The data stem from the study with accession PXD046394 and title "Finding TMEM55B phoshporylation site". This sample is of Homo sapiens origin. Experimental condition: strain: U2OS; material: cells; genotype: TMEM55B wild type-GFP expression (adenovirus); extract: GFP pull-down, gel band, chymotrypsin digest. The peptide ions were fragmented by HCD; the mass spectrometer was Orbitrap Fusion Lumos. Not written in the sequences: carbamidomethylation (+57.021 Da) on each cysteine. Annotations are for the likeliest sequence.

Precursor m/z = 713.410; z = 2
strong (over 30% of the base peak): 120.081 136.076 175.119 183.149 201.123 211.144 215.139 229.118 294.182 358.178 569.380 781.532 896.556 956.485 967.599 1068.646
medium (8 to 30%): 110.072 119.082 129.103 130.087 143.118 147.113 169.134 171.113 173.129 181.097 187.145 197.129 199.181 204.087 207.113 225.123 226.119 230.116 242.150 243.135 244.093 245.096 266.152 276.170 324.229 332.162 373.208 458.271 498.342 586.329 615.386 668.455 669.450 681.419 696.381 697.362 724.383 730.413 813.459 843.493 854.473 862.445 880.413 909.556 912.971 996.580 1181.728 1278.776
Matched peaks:
m/z 175.119: y1
m/z 181.097: b2-CH4SO
m/z 245.096: b2
m/z 294.182: b3-CH4SO
m/z 324.229: int(PIL)
m/z 358.178: b3
m/z 498.342: y4
m/z 569.380: y5
m/z 668.455: y6
m/z 781.532: y7
m/z 896.556: y8
m/z 967.599: y9
m/z 1068.646: y10
m/z 1181.728: y11
m/z 1278.776: y12
Rank 1: M(+15.99)PITADLVAPILR
ID confidence: 0.99
Modified residues: oxidation on M1; Molecular formula: C64H112N16O18S; Explained intensity: 37%; Bonds covered: 10 of 12; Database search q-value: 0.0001; Observed mass: 1424.805 Da; Stretches of unproven order: P10-L12